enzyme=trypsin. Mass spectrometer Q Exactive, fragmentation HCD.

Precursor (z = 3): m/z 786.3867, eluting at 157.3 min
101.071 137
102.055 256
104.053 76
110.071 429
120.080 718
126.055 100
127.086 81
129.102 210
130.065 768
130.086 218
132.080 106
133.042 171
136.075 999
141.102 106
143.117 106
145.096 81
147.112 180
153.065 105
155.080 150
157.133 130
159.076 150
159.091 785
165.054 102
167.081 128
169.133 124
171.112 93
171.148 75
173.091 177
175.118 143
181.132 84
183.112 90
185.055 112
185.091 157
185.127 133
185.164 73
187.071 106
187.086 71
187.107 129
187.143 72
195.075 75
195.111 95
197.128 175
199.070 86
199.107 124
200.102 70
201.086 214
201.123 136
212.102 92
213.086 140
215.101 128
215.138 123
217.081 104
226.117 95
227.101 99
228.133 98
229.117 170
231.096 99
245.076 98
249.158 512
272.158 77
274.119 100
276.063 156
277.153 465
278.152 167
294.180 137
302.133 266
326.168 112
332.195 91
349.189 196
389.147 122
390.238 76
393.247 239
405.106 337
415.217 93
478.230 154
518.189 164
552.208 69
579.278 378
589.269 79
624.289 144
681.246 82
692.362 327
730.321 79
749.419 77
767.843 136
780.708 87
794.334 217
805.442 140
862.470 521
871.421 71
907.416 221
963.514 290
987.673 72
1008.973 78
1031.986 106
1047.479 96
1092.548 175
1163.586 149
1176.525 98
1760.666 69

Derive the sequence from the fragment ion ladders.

With m/z 786.3867 and charge 3+, the precursor has a neutral mass of 2356.138 Da.

From the C-terminus, the y series, with water plus one proton (19.018) as its origin:
y1 147.112: +128.094 = K
y2 278.152: +131.040 = M
y3 349.189: +71.037 = A
y4 478.230: +129.041 = E
y5 579.278: +101.048 = T
y6 692.362: +113.084 = L/I
y7 805.442: +113.080 = L/I
y8 862.470: +57.028 = G
y9 963.514: +101.044 = T
y10 1092.548: +129.034 = E
y11 1163.586: +71.038 = A
From the last y ion to the whole peptide (MH+): 1193.56 = a gap (residues unknown)

Series: b; read from: N-terminus; start: a proton (1.007):
b2 277.153: +276.146 = tentatively L/I + Y, order unknown
b3 390.238: +113.085 = L/I
b(n) 794.334: +404.096 = a gap (residues unknown)
b(n) 907.416: +113.082 = L/I

Between the cleavages of b 907.416 and y 1163.586, by the precursor mass: 287.15 = tentatively M + R, order unknown

These steps get as far as [276.146]L[404.096]L[287.15]AETGLLTEAMK, leaving the gaps open. L = Leu or Ile.

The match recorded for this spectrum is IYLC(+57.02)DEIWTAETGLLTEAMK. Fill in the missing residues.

IY accounts for the 276.146 gap (calc. 276.147).
C(+57.02)DE accounts for the 404.096 gap (calc. 404.100).
WT accounts for the 287.15 gap (calc. 287.127).
Total: 2356.133 Da calculated, 2356.138 Da from the precursor.

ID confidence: high, 99%
Ion assignments: Imm-E at 102.055; Imm-M at 104.053; y1-H2O at 129.102; y1-NH3 at 130.086; Imm-C(cam) at 133.042; Imm-Y at 136.075; y1 at 147.112; Imm-W at 159.091; a2 at 249.158; int(TGL) at 272.158; b2 at 277.153; y2 at 278.152; int(TAE) at 302.133; y3 at 349.189; int(LC(+57.02)D) at 389.147; b3 at 390.238; int(C(+57.02)DE) at 405.106; int(LTEA) at 415.217; y4 at 478.230; int(LC(+57.02)DE) at 518.189; int(YLC(+57.02)D) at 552.208; y5 at 579.278; y6 at 692.362; precursor-NH3(3+) at 780.708; b6 at 794.334; y7 at 805.442; y8 at 862.470; b7 at 907.416; y9 at 963.514; y18-H2O(2+) at 1031.986; y10 at 1092.548; y11 at 1163.586; b9-H2O at 1176.525